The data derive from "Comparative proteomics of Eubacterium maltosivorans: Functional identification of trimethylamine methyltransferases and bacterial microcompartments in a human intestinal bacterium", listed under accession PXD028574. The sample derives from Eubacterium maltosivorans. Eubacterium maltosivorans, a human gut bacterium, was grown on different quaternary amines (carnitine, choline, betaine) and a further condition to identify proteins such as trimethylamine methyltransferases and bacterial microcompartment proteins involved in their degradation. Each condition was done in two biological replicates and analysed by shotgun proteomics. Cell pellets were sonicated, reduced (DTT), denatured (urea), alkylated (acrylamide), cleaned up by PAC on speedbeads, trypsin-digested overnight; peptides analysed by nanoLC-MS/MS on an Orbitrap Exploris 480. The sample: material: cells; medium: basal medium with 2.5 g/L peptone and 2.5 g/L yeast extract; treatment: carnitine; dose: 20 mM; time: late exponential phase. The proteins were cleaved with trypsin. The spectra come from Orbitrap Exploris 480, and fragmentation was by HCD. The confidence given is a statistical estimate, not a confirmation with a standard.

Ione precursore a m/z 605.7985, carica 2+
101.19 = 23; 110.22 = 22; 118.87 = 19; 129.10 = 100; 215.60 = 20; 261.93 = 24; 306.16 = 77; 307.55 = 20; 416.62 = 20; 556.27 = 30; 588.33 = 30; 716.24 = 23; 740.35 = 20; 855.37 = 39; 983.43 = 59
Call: VKQDYGVDMR (confident)
Mods: none | Chemical formula: C51H83N15O17S | Share of listed intensity explained: 43% | Neutral mass: 1209.582 Da
What each peak is: y2 at 306.16, y9(2+) at 556.27, y6 at 740.35, y7 at 855.37, y8 at 983.43